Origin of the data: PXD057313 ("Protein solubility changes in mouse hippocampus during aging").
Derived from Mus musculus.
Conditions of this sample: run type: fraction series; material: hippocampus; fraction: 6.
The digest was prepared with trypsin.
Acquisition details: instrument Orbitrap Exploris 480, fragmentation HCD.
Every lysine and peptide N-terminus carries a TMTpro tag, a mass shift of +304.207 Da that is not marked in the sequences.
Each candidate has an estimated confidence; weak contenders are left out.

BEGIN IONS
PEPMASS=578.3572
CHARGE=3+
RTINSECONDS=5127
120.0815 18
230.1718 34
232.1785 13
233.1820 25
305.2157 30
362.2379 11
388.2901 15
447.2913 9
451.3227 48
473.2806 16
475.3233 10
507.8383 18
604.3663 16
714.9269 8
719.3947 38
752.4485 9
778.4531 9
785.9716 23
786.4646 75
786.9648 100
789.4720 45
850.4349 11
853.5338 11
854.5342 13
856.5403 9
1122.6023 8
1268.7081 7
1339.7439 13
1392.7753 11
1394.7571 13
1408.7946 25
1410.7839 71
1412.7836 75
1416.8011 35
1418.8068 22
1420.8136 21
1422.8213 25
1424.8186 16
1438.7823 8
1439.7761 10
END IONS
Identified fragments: y1 451.3227 | y3(2+) 507.8383 | b1 362.2379 | b2 475.3233 | b3 604.3663 | b4 719.3947 | b5 850.4349 | cleaved tag 305.2157
Assignment: GLEDMKK
Reliability: 99%
Modified residues: only the fixed ones | Molecular formula: C58[13C]21H136N12[15N]6O21S | Precursor mass error: +7.1 ppm | Cleavages seen: 6 of 6 | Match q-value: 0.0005 | Organism: Mus musculus | Measured neutral mass: 1732.050 Da